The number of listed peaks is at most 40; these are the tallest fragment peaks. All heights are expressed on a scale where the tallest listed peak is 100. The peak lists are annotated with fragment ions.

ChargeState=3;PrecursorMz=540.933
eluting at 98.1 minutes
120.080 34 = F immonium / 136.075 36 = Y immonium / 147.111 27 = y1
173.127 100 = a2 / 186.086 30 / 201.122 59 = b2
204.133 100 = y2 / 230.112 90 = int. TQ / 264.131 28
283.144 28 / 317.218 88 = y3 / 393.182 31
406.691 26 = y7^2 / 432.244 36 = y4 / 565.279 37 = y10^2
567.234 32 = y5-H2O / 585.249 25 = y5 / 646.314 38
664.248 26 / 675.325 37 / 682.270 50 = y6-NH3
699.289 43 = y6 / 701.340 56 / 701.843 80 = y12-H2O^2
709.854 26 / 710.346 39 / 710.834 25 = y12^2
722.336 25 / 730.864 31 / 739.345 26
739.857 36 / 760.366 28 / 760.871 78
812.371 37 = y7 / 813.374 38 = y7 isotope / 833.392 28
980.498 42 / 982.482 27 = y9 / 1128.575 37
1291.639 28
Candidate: VTQYFGLLNEDLGK with an aluminium ion in place of three protons (+23.958 Da) (unlocalised), 90%

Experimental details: The sample: organism: Saccharomyces cerevisiae. Protein digestion was performed with trypsin. The spectra were recorded with HCD fragmentation.